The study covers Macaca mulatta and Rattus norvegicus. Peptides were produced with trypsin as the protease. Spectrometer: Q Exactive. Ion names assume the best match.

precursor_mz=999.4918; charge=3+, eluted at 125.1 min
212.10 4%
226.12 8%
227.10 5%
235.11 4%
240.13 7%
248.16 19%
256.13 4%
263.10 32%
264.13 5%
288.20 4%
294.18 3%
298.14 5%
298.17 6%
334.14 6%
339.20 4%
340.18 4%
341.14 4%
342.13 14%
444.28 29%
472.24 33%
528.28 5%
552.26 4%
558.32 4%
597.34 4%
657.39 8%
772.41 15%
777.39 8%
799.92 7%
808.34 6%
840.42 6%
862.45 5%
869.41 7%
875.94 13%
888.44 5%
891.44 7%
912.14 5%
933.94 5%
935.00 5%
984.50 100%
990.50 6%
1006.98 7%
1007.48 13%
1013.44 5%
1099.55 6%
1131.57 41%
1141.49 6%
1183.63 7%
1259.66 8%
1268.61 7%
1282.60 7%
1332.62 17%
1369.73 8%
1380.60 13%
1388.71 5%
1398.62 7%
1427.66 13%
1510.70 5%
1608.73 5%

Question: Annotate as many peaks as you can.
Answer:
212.10 → int NP
227.10 → int PE
235.11 → a2
248.16 → y2
263.10 → b2
298.14 → int APE
298.17 → int PVT
334.14 → b3
340.18 → int EPL
342.13 → int PED
444.28 → y4
558.32 → y5
657.39 → y6
772.41 → y7
799.92 → y14^2+
869.41 → b15^2+
888.44 → y23^3+
984.50 → y9
1006.98 → b17^2+
1007.48 → b17^2+ isotope
1131.57 → y10
1141.49 → b10
1259.66 → y11
1380.60 → b12-18
1388.71 → y12
1398.62 → b12
1608.73 → b14

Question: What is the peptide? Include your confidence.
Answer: FDAPEDSHLEKEPLEKFPDDVNPVTK
Probability correct: 99%